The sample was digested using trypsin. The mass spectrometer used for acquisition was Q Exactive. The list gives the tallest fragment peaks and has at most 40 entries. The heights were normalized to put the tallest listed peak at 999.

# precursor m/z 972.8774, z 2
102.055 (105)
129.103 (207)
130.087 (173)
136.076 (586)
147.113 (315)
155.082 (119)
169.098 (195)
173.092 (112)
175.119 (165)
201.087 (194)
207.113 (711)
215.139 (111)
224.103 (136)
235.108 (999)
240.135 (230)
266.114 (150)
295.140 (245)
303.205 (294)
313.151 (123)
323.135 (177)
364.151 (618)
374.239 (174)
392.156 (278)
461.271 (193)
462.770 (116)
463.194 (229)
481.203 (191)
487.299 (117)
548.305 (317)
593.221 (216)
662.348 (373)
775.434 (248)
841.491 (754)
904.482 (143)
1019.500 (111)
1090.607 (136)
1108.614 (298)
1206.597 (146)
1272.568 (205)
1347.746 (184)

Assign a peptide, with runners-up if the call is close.
YAELS(+79.97)S(+79.97)DDELNSSAGVK
Chance of being right: 99%
Next best: -

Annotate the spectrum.
147.113	y1
303.205	y3
374.239	y4
461.271	y5
548.305	y6
662.348	y7
775.434	y8
904.482	y9
1019.500	y10
235.108	b2
364.151	b3
129.103	y1-H2O
130.087	y1-NH3
207.113	a2
173.092	int. AE-CO
201.087	int. AE
102.055	imm(E)
136.076	imm(Y)

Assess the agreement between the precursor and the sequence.
Against the calculated m/z of 972.8792, the error is -1.9 ppm.

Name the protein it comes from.
Ubiquitin carboxyl-terminal hydrolase (NCU02382, Q7S3W3), residues 23 to 39.